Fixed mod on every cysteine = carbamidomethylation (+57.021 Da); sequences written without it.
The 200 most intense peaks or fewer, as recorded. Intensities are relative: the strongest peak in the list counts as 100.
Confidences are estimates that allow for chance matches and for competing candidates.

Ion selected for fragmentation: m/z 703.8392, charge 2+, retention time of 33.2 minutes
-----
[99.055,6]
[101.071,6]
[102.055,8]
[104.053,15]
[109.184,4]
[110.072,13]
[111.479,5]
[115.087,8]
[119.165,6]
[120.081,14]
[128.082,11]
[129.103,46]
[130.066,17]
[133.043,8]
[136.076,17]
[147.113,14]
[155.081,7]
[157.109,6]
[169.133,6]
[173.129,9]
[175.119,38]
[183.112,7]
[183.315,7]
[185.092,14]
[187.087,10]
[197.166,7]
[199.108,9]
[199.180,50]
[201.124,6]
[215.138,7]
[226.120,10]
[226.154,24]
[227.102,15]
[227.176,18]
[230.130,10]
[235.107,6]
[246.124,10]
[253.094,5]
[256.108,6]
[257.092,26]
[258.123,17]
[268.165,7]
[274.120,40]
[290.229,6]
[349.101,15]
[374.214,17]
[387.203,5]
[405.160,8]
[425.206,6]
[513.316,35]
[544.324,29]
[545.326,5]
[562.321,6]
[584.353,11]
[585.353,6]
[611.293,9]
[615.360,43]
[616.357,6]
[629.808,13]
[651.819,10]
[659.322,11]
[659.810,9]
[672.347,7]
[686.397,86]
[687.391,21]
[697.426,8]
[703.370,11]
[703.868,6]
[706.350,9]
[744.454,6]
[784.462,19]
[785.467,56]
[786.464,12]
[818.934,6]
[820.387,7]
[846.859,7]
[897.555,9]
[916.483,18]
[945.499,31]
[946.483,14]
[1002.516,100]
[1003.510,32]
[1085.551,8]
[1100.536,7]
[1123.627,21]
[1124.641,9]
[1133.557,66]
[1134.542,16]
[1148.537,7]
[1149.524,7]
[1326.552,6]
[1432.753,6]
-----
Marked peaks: 1002.516 = y10, 686.397 = y7, 1133.557 = y11, 785.467 = y8, 615.360 = y6, 274.120 = b2, 175.119 = y1, 1003.510 = y10+i, 945.499 = y9, 544.324 = y5, 374.214 = y3, 349.101 = int(MGC), 104.053 = imm M, 786.464 = y8+i, 246.124 = a2, 659.810 = y12-17^2, 133.043 = imm C(cam), 405.160 = b3, 157.109 = y1-18, 256.108 = b2-18, 101.071 = imm Q, 545.326 = y5+i
Ranked matches:
1. AW[Oxidation]MGCVAAGIAQR, 70%
2. AWM[Oxidation]GCVAAGIAQR, 30%
The peaks do not settle the modification site.
Source protein: Acyl-CoA dehydrogenase, C-terminal domain protein (ANACAC_01346, B0MCQ4) | Residues: 242-254 | Observed mass: 1405.664 Da

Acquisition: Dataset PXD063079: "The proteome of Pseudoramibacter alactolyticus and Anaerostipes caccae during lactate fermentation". The study covers Anaerostipes caccae and Pseudoramibacter alactolyticus. Sample conditions: material: cells; time: mid-exponential phase. Proteins were subjected to digestion with trypsin. MS2 spectra: HCD, acquired on Q Exactive.